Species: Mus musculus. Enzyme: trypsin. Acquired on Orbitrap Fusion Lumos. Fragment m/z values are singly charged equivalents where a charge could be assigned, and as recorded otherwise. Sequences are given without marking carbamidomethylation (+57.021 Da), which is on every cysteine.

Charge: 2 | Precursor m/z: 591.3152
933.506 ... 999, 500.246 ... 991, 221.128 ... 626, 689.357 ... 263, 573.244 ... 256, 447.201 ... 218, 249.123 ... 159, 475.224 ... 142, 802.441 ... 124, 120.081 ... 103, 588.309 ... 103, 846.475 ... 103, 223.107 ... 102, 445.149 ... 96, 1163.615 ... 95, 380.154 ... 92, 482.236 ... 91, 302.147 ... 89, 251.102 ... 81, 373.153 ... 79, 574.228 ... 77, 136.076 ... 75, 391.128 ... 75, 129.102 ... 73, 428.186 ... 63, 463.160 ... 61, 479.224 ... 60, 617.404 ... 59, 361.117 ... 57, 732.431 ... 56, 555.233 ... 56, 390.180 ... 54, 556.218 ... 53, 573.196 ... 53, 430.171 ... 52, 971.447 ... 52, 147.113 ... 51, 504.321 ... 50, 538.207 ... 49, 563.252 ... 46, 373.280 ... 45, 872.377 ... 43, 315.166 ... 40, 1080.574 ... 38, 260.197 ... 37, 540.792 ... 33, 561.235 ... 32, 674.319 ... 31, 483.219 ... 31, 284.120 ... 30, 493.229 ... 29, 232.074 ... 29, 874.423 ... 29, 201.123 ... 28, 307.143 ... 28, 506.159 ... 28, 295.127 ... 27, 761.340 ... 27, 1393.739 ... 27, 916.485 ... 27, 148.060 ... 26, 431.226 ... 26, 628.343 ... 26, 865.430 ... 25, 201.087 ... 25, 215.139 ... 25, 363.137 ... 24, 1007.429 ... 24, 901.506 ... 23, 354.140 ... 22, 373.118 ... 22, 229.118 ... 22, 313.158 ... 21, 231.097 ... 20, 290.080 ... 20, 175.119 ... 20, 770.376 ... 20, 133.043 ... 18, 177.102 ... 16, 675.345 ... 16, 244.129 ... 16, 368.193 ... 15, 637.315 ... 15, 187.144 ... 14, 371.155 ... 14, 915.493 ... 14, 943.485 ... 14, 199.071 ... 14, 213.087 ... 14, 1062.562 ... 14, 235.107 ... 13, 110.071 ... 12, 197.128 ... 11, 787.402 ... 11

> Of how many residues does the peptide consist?
It contains 10 residues.

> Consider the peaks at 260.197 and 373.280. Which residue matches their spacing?
The residue mass of leucine or isoleucine (L/I) is 113.084, which matches the gap of 113.083.

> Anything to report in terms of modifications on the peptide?
None to report.

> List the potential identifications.
TFSNDIMLLK [99%]

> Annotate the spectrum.
147.11,y1
260.20,y2
373.28,y3
504.32,y4
617.40,y5
732.43,y6
846.48,y7
933.51,y8
1080.57,y9
540.79,y9(2+)
249.12,b2
129.10,y1-H2O
915.49,y8-H2O
916.49,y8-NH3
1062.56,y9-H2O
221.13,a2
120.08,imm. F

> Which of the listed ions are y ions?
y1, y2, y3, y4, y5, y6, y7, y8 and y9.